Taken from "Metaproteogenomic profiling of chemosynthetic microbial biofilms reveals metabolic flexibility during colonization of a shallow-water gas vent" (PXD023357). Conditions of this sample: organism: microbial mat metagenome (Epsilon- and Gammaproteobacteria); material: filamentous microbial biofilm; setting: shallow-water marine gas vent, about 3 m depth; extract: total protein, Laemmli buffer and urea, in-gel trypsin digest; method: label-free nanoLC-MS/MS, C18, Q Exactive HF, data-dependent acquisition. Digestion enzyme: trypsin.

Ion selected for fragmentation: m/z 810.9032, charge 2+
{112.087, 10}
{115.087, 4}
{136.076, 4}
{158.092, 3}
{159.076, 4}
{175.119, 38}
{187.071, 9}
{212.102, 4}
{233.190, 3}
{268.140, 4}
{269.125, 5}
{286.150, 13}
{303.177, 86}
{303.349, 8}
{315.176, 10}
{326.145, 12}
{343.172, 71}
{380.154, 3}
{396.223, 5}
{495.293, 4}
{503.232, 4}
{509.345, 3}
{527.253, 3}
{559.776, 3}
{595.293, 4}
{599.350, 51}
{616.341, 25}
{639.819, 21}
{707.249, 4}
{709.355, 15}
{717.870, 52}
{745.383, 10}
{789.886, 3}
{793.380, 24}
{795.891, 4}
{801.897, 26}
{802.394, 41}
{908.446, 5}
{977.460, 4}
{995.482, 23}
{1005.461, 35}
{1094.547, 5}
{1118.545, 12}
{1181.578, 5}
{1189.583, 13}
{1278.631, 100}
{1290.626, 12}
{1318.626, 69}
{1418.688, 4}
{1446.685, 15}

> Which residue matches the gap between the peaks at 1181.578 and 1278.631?
The gap amounts to 97.053; the matching residue is proline (P) at residue mass 97.053.

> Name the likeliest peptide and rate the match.
GERPSVSYELAEQR - 0.99

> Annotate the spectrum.
imm(R-NH3) = 112.087, imm(Y) = 136.076, y1-NH3 = 158.092, a2 = 159.076, y1 = 175.119, b2 = 187.071, y2-NH3 = 286.150, y2 = 303.177, a3 = 315.176, b3-NH3 = 326.145, b3 = 343.172, b9++ = 503.232, b5 = 527.253, b10++ = 559.776, b11++ = 595.293, y5 = 616.341, y11++ = 639.819, y12-NH3++ = 709.355, y12++ = 717.870, y6 = 745.383, prec-H2O++ = 801.897, prec-NH3++ = 802.394, y7 = 908.446, y8-H2O = 977.460, y8 = 995.482, b9 = 1005.461, y9 = 1094.547, b10 = 1118.545, y10 = 1181.578, b11 = 1189.583, y11 = 1278.631, a12 = 1290.626, b12 = 1318.626, a13 = 1418.688, b13 = 1446.685